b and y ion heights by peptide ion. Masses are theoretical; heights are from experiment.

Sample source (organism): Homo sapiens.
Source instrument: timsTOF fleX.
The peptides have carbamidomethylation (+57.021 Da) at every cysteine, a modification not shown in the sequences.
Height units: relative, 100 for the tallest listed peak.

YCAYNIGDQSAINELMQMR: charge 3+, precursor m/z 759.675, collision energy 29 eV
324.1013	40	b2
558.2017	56	b4
565.2585	83	y4
660.8235	51	y11++
672.2446	50	b5
678.3426	35	y5
785.3287	33	b6
807.3851	97	y6
860.4113	22	y15++
921.4281	100	y7
941.9429	42	y16++
957.3771	38	b8
1034.5122	50	y8
1105.5493	27	y9
1243.5048	46	b11
1599.6744	16	b14

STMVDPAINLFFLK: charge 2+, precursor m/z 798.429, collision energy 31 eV
407.2653	80	y3
419.1959	79	b4
534.2228	100	b5
781.4607	65	y6
965.5818	31	y8
1062.6346	27	y9
1177.6616	14	y10

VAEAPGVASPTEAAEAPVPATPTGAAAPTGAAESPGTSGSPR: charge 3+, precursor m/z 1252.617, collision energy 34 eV
272.1717	51	y2
371.1925	45	b4
604.3049	48	y6
686.3286	93	y15++
695.3723	67	b8
721.8472	76	y16++
758.3792	100	y8
782.4043	51	b9
845.4112	48	y9
920.4452	46	y21++
974.4537	37	y10
1055.0140	77	y24++
1109.5474	59	b12
1153.0746	72	y26++
1188.5931	72	y27++
1288.6329	73	y29++
1371.6499	37	y15
1647.8224	17	b18

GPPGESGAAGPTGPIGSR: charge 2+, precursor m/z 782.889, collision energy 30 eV
309.1557	57	b4
319.1725	57	y3
438.1983	100	b5
525.2303	81	b6
529.3093	29	y5
582.2518	45	b7
586.3307	77	y6
653.2889	8	b8
687.3784	45	y7
724.3260	84	b9
781.3475	32	b10
784.4312	78	y8
841.4526	63	y9
912.4897	11	y10
979.4479	55	b12
983.5269	83	y11
1036.4694	46	b13
1040.5483	45	y12
1127.5803	82	y13
1246.6062	11	b15
1256.6229	36	y14
1410.6971	18	y16

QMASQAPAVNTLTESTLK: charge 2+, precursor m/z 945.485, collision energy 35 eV
546.2341	100	b5
617.2712	76	b6
791.4509	53	y7
892.4986	87	y8
1006.5415	68	y9
1105.6100	78	y10
1273.6998	98	y12
1559.8275	39	y15